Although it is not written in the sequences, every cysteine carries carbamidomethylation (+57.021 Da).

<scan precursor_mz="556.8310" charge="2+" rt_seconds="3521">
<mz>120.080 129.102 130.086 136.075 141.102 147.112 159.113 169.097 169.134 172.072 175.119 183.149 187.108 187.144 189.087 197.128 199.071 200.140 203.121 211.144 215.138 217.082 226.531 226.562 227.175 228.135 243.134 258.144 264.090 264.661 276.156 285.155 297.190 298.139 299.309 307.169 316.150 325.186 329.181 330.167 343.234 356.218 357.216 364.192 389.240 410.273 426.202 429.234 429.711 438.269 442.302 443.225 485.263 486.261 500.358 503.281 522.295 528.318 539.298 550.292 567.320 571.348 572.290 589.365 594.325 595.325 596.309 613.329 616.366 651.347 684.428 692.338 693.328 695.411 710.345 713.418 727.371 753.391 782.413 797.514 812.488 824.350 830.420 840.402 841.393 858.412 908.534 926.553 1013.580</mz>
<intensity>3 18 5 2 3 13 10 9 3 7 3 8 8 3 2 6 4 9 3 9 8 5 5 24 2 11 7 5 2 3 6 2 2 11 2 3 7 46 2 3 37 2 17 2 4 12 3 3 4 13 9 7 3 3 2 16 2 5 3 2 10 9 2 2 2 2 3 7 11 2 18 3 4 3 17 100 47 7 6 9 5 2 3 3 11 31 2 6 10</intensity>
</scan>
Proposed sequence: VSEIIEVPVK
Confidence: high, 99%
Mods: none; Mass error: -1.3 ppm; Explained intensity: 25%; Bond coverage: 8 of 9; Protein: Cobalamin biosynthesis protein CobQ (Ferpe_0347, H9UAE5); Organism: Fervidobacterium pennivorans; Precursor neutral mass: 1111.647 Da; Residues the ladder does not order: P8-V9
Identified fragments:
- 129.10: y1-H2O
- 130.09: y1-NH3
- 147.11: y1
- 159.11: a2
- 169.10: b2-H2O
- 187.11: b2
- 298.14: b3-H2O
- 316.15: b3
- 330.17: SEI internal
- 343.23: y3
- 356.22: EII internal
- 429.23: b4
- 442.30: y4
- 485.26: EIIE internal
- 571.35: y5
- 684.43: y6
- 797.51: y7
- 926.55: y8
- 1013.58: y9
Further peaks fit a co-eluting peptide: KAENIGNMVPLNIEK/3 at m/z 557.30, with b2 200.14, y2 276.16, b3 329.18, y3 389.24, b4 443.23, y4 503.28, b6 613.33, y5 616.37, y6 713.42, b7 727.37, y7 812.49, b8 858.41

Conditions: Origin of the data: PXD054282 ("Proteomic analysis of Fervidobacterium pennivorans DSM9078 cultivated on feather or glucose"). Source species: Fervidobacterium pennivorans DSM 9078. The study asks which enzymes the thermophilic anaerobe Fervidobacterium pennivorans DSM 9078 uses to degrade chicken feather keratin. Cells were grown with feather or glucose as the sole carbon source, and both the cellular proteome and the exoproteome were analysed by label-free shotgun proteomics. Digested with trypsin. The data come from Orbitrap Exploris 480.